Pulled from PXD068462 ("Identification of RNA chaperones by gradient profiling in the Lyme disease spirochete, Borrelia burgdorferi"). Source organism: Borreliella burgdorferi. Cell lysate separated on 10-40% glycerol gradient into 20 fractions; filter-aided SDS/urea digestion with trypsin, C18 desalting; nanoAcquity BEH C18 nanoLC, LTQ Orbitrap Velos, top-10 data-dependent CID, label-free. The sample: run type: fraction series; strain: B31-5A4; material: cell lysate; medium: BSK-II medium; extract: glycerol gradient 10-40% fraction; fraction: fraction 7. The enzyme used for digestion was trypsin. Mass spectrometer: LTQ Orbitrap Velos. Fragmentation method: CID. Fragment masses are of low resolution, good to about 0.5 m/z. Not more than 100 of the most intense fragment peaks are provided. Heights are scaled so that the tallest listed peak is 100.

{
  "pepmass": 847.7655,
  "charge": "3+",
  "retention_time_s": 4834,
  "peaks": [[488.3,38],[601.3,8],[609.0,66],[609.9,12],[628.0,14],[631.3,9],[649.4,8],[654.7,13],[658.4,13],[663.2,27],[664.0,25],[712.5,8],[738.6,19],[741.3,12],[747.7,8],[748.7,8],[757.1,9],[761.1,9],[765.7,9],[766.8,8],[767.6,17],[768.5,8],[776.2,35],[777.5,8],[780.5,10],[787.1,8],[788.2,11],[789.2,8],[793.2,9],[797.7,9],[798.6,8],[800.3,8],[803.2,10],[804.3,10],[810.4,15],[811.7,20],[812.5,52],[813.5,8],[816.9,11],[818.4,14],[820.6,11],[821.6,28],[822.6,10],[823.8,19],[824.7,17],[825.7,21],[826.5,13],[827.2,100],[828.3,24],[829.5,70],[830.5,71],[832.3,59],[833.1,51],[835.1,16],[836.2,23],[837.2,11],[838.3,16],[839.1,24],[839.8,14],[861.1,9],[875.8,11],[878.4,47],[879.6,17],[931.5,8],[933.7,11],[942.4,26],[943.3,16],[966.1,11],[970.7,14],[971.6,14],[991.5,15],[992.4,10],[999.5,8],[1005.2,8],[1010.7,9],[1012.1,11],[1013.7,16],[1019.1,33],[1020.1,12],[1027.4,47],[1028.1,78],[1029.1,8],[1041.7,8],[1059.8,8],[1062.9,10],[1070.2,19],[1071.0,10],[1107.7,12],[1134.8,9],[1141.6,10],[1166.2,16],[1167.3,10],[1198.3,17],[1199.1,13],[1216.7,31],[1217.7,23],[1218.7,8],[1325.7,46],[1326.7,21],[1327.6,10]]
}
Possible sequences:
1) PLFSSVHDEQNAPQLGYGIPIMK - 0.99
Molecular formula: C115H177N29O34S
Monoisotopic mass: 2540.2733 Da
Share of listed intensity explained: 32%
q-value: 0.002
Source protein: Probable M18 family aminopeptidase 1 (apeA, P0C925)
Location: 342-364
Measured neutral mass: 2540.275 Da
Cleavage: one end was not made by the enzyme
Annotated peaks:
609.0: y11^2
832.3: b15^2
1027.4: b19^2
878.4: y8
1325.7: b12
488.3: y4
776.2: b14^2
1216.7: y11
821.6: y7
942.4: b17^2
1217.7: y11+i
1326.7: b12+i
1198.3: b22^2
879.6: y8+i
1166.2: y21^2
991.5: y9
628.0: b11^2
658.4: y6
992.4: y9+i
822.6: y7+i
765.7: y14^2
861.1: b16^2
631.3: b6
601.3: y5